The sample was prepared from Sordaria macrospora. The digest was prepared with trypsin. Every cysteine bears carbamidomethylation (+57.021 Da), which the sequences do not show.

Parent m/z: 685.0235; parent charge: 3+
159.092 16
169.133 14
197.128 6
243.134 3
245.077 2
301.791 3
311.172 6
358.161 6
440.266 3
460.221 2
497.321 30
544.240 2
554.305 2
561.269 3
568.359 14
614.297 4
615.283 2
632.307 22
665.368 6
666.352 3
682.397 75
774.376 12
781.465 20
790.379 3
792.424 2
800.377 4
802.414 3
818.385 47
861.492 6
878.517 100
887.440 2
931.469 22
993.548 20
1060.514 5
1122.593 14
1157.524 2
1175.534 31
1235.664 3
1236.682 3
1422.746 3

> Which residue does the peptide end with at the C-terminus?
Lysine, K.

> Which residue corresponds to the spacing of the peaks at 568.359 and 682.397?
The step is 114.038; asparagine (N) has residue mass 114.043 and matches it.

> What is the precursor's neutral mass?
It is 2052.049 Da, since (m/z − 1.00728) × 3 gives that value.

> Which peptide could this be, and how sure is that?
KAEMTAWLEDPVNAPRPK (high)

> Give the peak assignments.
159.09 → W immonium
169.13 → PV-CO internal
197.13 → PV internal
243.13 → LE internal
245.08 → ED internal
311.17 → b3-H2O
358.16 → LED internal
460.22 → b4
497.32 → y4
544.24 → b5-NH3
561.27 → b5
568.36 → y5
614.30 → b6-H2O
615.28 → b6-NH3
632.31 → b6
665.37 → y6-NH3
682.40 → y6
781.47 → y7
800.38 → b7-H2O
818.39 → b7
861.49 → y8-NH3
878.52 → y8
931.47 → b8
993.55 → y9
1060.51 → b9
1122.59 → y10
1157.52 → b10-H2O
1175.53 → b10
1235.66 → y11

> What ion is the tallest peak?
What appears at m/z 878.517 is y8, namely the last 8 residues (PVNAPRPK), charge 1+.

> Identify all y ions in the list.
y4, y5, y6, y7, y8, y9, y10 and y11.

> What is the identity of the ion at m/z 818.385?
m/z 818.385, ion b7, the first 7 residues (KAEMTAW), charge 1+.

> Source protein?
Amine oxidase (SMACR_00731, A0A8S9A3S4), residues 46 to 63.